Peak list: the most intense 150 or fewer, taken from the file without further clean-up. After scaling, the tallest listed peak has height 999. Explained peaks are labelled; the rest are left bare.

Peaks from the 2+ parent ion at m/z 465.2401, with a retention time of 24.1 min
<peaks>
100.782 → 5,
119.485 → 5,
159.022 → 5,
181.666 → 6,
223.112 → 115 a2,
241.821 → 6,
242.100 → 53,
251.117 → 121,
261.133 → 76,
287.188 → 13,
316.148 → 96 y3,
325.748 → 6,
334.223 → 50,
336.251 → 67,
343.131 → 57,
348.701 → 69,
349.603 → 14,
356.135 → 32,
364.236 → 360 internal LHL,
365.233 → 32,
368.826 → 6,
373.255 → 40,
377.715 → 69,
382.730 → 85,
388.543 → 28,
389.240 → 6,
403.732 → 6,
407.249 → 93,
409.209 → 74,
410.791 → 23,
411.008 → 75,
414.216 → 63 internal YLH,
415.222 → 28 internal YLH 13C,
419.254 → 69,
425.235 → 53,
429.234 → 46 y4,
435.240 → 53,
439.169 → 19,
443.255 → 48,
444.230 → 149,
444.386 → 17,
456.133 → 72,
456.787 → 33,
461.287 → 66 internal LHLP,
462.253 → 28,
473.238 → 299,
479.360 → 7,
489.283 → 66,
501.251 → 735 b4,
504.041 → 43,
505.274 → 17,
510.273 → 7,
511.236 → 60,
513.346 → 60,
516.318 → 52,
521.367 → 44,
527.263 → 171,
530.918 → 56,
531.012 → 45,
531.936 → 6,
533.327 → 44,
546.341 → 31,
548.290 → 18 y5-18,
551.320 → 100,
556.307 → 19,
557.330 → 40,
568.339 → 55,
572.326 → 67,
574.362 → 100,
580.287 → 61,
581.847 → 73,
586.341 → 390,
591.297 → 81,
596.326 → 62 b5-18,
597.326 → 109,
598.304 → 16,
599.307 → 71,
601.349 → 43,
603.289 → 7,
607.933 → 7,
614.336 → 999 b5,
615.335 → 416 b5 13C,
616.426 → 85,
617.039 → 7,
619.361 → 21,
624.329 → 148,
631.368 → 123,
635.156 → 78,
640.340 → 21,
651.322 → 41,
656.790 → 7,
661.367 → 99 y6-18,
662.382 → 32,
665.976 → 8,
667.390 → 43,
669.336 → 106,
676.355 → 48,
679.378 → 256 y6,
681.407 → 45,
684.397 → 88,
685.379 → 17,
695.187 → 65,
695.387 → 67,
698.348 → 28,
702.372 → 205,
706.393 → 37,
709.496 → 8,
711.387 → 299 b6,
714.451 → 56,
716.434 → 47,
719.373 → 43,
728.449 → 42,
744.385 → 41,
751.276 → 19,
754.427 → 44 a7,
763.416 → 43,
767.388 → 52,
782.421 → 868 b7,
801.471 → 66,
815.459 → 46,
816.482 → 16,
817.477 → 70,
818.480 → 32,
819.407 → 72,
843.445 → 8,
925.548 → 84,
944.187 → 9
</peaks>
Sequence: SYLHLPAE (confidence 95%)
PTMs: none
Theoretical neutral mass: 928.4654 Da
Mass error: +0.2 ppm
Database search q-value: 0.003
Termini: one end was not made by the enzyme
Order not shown by the fragments: S1-Y2, L3-H4

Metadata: Sample source (organism): Phytophthora nicotianae. Sample conditions: material: zoospore flagella membrane fraction; time: zoospore stage; medium: V8 liquid medium, then 2% water agar for 7 days, zoospores released in water; extract: membrane-enriched (Mem-PER), SDS-PAGE gel band in-gel tryptic digest. Digest: trypsin. Tandem mass spectra were obtained on timsTOF Pro.